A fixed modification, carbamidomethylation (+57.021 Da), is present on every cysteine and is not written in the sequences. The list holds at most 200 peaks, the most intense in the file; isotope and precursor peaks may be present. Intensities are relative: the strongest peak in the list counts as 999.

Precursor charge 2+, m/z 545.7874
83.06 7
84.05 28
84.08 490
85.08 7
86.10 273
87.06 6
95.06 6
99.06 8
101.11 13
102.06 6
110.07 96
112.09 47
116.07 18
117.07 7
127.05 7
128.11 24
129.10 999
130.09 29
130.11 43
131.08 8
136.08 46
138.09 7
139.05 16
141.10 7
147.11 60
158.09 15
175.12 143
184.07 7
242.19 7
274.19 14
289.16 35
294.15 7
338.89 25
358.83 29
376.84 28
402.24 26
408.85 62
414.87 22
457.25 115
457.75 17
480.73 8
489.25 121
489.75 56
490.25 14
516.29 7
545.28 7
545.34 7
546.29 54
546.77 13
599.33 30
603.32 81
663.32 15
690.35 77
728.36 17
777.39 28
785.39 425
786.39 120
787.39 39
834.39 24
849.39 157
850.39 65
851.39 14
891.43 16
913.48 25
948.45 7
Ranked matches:
1. IKGEM(+15.99)NQVR, probability 99%
Modified residues: oxidation on M5 | Molecular formula: C44H79N15O15S | Precursor error: +0.2 ppm | Intensity explained: 53% | Measured neutral mass: 1089.560 Da | Order not shown by the fragments: G3-E4
Interpreted peaks: 84.05 imm E-H2O | 84.08 imm K-NH3 | 85.08 imm K-NH3 M+1 | 86.10 imm L/I | 87.06 imm N | 101.11 imm K | 102.06 imm E | 112.09 imm R-NH3 | 158.09 y1-NH3 | 175.12 y1 | 242.19 b2 | 274.19 y2 | 402.24 y3 | 457.25 y8-CH4SO 2+ | 457.75 y8-CH4SO 2+ M+1 | 480.73 y8-NH3 2+ | 489.25 y8 2+ | 489.75 y8 2+ M+1 | 490.25 y8 2+ M+2 | 516.29 y4 | 663.32 y5 | 785.39 y7-CH4SO | 786.39 y7-CH4SO M+1 | 787.39 y7-CH4SO M+2 | 849.39 y7 | 850.39 y7 M+1 | 851.39 y7 M+2

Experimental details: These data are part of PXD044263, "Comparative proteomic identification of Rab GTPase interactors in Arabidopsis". The analysed material came from Arabidopsis thaliana. Conditions of this sample: strain: Col-0; material: roots; treatment: naphthyl acetic acid; dose: 5 µM; time: 3 days after treatment (17 days growth); medium: 0.3x Murashige and Skoog, 1% sucrose, liquid; extract: anti-GFP co-immunoprecipitation of crosslinked microsomes. Proteolysis was carried out with trypsin. What were the spectra measured on? Q Exactive.